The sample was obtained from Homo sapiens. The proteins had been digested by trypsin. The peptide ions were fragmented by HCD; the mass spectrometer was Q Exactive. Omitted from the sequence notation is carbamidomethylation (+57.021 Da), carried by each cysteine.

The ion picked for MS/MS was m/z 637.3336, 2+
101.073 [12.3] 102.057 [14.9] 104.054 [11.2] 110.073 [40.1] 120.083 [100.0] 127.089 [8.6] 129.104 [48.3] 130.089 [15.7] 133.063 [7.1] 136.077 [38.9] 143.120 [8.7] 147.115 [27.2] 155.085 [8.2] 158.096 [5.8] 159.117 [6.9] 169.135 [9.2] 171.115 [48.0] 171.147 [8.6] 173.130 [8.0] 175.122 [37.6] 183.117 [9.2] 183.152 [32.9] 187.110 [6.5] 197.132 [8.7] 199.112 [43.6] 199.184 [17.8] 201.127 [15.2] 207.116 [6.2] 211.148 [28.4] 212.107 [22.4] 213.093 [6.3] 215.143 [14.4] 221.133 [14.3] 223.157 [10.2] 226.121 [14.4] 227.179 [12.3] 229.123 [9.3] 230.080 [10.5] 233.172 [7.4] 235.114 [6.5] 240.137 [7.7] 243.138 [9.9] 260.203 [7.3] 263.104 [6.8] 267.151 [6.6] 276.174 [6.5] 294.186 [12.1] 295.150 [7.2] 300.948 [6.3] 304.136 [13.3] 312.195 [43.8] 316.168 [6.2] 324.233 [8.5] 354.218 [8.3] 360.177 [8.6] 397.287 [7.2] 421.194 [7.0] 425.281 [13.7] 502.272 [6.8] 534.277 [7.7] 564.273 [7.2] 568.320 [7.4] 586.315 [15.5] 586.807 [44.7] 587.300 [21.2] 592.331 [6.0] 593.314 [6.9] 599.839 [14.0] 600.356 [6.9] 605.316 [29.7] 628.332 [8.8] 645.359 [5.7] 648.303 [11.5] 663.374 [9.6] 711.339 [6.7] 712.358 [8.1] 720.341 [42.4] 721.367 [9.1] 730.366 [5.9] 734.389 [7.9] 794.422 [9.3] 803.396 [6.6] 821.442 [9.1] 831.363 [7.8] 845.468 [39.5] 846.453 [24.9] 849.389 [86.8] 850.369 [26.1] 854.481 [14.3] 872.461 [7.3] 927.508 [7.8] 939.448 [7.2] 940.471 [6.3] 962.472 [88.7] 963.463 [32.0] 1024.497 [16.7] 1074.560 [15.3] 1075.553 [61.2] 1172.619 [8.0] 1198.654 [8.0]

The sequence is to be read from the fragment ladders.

With a charge of 2+, the precursor at m/z 637.3336 amounts to 1272.653 Da as a neutral molecule.

y-ion ladder, read starting at the C-terminus, from H2O plus a proton (19.018):
y1 175.122: +156.104 = R
y3 421.194: +246.072 = a gap that fits D + M (order open)
y4 534.277: +113.083 = L/I
y5 605.316: +71.039 = A
y6 720.341: +115.025 = D
y7 849.389: +129.048 = E
y8 962.472: +113.083 = L/I
y9 1075.553: +113.081 = L/I
y10 1172.619: +97.066 = P
From the last y ion to the whole peptide (MH+): 101.04 = T

b ions: N-terminus first, starting mass one proton (1.007):
b2 199.112: +198.105 = a gap that fits P + T (order open)
b3 312.195: +113.083 = L/I
b4 425.281: +113.086 = L/I

Partial sequence: TPLLEDAL[gap 246.072]R. L = Leu or Ile.

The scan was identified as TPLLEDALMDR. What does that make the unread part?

MD accounts for the 246.072 gap (calc. 246.067).
Its calculated mass is 1272.638 Da, and the precursor gives 1272.653.

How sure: confident, 99%
Labelled peaks: 102.057 [imm(E)], 104.054 [imm(M)], 158.096 [y1-NH3], 171.115 [a2], 175.122 [y1], 199.112 [b2], 294.186 [b3-H2O], 312.195 [b3], 324.233 [int PLL], 397.287 [a4], 421.194 [y3], 425.281 [b4], 534.277 [y4], 586.807 [y10 2+], 587.300 [y5-H2O], 605.316 [y5], 628.332 [precursor-H2O 2+], 720.341 [y6], 831.363 [y7-H2O], 849.389 [y7], 962.472 [y8], 1075.553 [y9], 1172.619 [y10]